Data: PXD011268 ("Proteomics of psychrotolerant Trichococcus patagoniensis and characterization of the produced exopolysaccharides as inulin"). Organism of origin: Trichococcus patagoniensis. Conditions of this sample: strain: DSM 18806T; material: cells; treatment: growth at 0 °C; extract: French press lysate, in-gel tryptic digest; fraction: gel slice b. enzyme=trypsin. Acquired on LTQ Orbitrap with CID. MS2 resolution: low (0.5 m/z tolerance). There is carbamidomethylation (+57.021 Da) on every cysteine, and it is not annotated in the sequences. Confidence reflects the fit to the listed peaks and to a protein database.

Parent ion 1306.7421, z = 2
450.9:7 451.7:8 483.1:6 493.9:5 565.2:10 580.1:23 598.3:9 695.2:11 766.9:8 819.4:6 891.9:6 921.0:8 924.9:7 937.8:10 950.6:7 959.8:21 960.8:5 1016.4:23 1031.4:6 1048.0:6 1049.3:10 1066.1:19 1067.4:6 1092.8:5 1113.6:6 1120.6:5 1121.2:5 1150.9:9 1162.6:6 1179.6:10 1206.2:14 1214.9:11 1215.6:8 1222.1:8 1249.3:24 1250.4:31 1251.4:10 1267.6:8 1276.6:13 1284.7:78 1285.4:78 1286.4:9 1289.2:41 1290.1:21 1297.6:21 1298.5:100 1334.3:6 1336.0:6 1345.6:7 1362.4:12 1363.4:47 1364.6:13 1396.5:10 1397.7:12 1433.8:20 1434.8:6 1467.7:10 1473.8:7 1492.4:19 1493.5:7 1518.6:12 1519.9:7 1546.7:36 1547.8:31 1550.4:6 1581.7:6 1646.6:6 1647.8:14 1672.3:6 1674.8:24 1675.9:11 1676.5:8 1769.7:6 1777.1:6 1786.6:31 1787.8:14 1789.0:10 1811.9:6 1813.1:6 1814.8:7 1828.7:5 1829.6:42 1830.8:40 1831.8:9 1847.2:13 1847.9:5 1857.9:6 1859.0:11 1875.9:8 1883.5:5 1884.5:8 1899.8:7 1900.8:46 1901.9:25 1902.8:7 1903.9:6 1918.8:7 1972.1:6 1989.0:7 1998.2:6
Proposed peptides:
1. AIQGIVIAPTRELAIQTQEELYR (99%)
Bond coverage: 12 of 22
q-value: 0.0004
Protein's organism: Trichococcus patagoniensis
Neutral mass: 2611.470 Da
Peak annotations: 450.9 (y3+); 483.1 (b5+); 565.2 (b6-NH3+); 580.1 (y4+); 695.2 (b7+); 959.8 (y16++); 1049.3 (y8-NH3+); 1066.1 (y8+); 1120.6 (b11+); 1150.9 (y20++); 1179.6 (y9+); 1214.9 (y21++); 1249.3 (b12+); 1250.4 (y10+); 1251.4 (y10+ iso1); 1297.6 (precursor-H2O++); 1298.5 (precursor-NH3++); 1362.4 (b13+); 1363.4 (y11+); 1364.6 (y11+ iso1); 1433.8 (b14+); 1434.8 (b14+ iso1); 1492.4 (y12+); 1493.5 (y12+ iso1); 1546.7 (b15+); 1547.8 (b15+ iso1); 1674.8 (b16+); 1675.9 (b16+ iso1); 1828.7 (y15-H2O+); 1875.9 (a18+); 1899.8 (y16-H2O+)